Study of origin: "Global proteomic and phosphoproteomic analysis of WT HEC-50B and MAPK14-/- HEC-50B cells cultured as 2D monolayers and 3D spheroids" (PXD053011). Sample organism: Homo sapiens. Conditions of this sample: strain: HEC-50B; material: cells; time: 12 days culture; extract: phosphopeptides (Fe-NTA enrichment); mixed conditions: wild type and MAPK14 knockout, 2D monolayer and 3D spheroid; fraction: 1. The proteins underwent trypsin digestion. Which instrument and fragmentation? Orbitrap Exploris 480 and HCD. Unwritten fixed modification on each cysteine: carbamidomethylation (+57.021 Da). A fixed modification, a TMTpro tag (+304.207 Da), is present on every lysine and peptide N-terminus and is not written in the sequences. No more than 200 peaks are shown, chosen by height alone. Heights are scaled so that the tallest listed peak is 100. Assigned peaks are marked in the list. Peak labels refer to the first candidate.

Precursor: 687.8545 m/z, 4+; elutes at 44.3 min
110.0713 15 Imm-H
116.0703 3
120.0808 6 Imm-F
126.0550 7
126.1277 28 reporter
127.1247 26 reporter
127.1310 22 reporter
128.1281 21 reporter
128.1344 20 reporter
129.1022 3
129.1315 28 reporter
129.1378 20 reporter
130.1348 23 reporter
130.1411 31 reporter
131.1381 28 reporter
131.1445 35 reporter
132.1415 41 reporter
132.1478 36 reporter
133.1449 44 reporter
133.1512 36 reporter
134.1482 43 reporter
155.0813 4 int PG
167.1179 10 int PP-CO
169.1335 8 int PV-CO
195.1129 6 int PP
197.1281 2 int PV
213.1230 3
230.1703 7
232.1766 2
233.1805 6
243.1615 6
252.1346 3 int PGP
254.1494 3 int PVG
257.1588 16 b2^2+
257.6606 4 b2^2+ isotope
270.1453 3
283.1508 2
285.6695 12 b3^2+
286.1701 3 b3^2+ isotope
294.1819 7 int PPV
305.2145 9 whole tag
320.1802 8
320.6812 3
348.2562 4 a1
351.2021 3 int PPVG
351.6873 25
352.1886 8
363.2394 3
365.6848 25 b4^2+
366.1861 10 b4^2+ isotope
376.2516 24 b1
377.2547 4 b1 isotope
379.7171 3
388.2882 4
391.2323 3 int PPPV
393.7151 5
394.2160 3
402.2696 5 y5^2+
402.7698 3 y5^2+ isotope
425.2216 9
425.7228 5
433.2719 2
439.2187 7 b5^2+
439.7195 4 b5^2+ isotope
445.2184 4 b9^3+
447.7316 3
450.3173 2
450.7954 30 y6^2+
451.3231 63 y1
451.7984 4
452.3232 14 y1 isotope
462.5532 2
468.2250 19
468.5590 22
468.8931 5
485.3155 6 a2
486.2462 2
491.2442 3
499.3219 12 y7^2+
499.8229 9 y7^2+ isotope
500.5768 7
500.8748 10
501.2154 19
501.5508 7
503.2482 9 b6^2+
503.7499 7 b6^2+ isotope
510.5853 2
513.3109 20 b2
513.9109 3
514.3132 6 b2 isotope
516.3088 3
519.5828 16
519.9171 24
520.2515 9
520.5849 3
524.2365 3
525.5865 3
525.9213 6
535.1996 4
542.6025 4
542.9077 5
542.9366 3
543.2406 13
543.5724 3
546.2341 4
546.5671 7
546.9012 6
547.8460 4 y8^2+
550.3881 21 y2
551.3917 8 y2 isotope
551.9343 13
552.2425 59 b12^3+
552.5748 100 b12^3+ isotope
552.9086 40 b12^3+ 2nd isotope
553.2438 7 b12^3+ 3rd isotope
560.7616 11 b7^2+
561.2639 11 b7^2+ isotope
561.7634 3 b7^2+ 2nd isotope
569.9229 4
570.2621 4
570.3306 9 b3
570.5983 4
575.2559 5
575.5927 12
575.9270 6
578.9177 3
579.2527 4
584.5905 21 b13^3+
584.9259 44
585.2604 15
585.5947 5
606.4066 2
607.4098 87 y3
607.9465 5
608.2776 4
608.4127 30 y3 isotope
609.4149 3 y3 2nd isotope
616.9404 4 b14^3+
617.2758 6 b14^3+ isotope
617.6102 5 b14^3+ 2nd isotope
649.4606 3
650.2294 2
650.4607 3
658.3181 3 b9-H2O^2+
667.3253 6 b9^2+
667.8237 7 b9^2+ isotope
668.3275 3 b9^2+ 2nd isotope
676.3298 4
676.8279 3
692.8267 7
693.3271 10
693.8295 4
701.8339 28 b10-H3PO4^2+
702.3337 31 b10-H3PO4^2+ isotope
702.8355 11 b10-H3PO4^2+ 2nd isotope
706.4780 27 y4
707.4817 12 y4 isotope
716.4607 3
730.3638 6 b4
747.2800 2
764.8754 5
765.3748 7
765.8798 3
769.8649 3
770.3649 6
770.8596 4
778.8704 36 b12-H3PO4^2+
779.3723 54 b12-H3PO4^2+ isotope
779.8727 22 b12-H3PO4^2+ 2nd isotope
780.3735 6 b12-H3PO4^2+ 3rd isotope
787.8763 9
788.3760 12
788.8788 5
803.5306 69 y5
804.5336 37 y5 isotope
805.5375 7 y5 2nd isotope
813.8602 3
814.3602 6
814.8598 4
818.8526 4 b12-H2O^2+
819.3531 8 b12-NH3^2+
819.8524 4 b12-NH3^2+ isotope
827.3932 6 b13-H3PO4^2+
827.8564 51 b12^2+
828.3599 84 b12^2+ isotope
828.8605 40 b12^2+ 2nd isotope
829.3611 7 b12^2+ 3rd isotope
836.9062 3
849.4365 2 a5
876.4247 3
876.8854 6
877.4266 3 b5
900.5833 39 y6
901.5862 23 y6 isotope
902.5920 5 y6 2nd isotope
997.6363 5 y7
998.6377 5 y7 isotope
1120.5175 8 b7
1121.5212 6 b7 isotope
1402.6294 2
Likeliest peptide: AHGCFQDGRS(+79.97)PGPPPPVGVK
Match confidence: almost certain, 99%
Modified residues: phosphorylation on S10
Chemical formula: C106[13C]14H189N30[15N]4O35PS
Calculated monoisotopic mass: 2747.3864 Da
Precursor mass error: +0.9 ppm
Cleavages seen: 16 of 19
From protein: Probable E3 ubiquitin-protein ligase IRF2BPL (IRF2BPL, Q9H1B7)
Location: 60-79
Organism: Homo sapiens
Measured neutral mass: 2747.389 Da
Order taken from the database: G8-R9, S10-G12